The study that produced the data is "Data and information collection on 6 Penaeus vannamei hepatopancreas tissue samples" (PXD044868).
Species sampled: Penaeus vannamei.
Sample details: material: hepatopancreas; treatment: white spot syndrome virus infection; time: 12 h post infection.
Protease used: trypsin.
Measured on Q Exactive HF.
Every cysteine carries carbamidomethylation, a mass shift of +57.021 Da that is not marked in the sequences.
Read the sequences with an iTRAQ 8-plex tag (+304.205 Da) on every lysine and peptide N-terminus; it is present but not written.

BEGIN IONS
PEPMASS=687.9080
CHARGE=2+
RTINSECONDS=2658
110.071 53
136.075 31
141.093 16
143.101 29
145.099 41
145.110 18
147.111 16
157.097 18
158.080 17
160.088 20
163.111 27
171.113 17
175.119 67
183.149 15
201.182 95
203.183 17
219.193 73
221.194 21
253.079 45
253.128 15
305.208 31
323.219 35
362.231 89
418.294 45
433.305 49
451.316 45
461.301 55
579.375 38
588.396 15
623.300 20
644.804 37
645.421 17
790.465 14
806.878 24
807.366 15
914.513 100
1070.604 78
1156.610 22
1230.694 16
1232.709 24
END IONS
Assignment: GVPELVMVAR
Assignment confidence: 35%
Neutral mass: 1373.801 Da
Fragment assignments: 914.513 = y8 | 362.231 = b1 | 175.119 = y1 | 461.301 = b2 | 433.305 = a2